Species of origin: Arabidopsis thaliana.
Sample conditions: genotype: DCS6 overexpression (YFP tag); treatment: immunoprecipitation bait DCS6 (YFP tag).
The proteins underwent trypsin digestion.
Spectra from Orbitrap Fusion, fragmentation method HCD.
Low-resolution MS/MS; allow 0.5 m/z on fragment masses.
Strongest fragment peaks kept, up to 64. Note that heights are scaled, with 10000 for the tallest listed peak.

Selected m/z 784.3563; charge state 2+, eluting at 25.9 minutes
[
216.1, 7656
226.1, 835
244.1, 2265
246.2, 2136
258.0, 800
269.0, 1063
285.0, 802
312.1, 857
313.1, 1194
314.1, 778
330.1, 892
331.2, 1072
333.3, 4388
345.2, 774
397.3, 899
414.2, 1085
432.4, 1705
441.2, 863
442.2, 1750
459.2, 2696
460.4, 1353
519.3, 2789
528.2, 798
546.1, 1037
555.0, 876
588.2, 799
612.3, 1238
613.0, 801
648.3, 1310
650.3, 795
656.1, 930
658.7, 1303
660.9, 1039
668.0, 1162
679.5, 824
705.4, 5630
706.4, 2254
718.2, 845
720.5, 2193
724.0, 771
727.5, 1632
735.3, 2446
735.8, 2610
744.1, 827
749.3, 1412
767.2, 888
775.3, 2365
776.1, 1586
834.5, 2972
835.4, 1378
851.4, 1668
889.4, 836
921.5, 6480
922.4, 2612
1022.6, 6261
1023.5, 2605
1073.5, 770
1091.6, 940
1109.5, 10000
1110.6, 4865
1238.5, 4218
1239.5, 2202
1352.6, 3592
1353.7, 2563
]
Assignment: NTNESTSEGESVSVK - near certain
Calculated monoisotopic mass: 1566.7009 Da
Precursor error: -1.8 ppm
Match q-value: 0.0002
Cleavage: one end was not made by the enzyme
Stretches of unproven order: V14-K15
Labelled peaks:
m/z 246.2: y2
m/z 333.3: y3
m/z 432.4: y4
m/z 519.3: y5
m/z 648.3: y6
m/z 705.4: y7
m/z 834.5: y8
m/z 921.5: y9
m/z 1022.6: y10
m/z 1109.5: y11
m/z 1238.5: y12
m/z 1352.6: y13
m/z 727.5: y14^2
m/z 216.1: b2
m/z 330.1: b3
m/z 459.2: b4
m/z 546.1: b5
m/z 312.1: b3-18
m/z 313.1: b3-17
m/z 441.2: b4-18
m/z 442.2: b4-17
m/z 528.2: b5-18
m/z 775.3: prec-18^2
m/z 706.4: y7+i
m/z 835.4: y8+i
m/z 922.4: y9+i
m/z 1023.5: y10+i
m/z 1110.6: y11+i
m/z 1239.5: y12+i
m/z 1353.7: y13+i